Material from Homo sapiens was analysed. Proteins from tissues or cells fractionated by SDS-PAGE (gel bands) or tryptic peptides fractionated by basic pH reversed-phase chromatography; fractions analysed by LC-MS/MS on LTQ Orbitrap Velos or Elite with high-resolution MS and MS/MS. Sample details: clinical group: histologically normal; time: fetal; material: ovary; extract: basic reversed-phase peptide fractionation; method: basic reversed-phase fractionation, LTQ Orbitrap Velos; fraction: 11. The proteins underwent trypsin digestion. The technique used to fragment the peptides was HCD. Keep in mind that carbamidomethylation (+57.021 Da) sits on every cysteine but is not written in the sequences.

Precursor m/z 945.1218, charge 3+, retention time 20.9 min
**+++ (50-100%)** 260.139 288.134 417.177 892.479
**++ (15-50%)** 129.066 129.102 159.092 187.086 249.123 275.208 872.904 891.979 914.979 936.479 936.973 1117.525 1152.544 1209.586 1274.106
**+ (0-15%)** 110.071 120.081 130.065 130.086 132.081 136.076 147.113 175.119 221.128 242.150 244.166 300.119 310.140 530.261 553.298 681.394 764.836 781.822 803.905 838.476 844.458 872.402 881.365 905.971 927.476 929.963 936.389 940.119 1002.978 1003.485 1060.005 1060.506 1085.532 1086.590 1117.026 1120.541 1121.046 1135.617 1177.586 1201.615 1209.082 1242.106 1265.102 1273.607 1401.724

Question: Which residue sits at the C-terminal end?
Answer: K, that is, lysine.

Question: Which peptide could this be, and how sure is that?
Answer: TWELANNM[Oxidation]QEAQSIDEIYKYDKK
Probability: 99%

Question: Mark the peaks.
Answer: 129.102 y(1)-H2O | 130.086 y(1)-NH3 | 136.076 imm. Y | 147.113 y(1) | 159.092 imm. W | 260.139 a(2) | 275.208 y(2) | 288.134 b(2) | 417.177 b(3) | 530.261 b(4) | 553.298 y(4) | 681.394 y(5) | 844.458 y(6) | 1002.978 y(16)++ | 1003.485 y(16)++ M+1 | 1060.005 y(17)++ | 1060.506 y(17)++ M+1 | 1086.590 y(8) | 1117.026 y(18)++ | 1117.525 y(18)++ M+1 | 1120.541 y(19)-CH4SO++ | 1121.046 y(19)-CH4SO++ M+1 | 1152.544 y(19)++ | 1201.615 y(9) | 1209.082 y(20)++ | 1209.586 y(20)++ M+1 | 1265.102 y(21)-NH3++ | 1273.607 y(21)++ | 1274.106 y(21)++ M+1 | 1401.724 y(11)

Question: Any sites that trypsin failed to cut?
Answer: 2 skipped, after K19 and K22.

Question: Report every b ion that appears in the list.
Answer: b2, b3 and b4.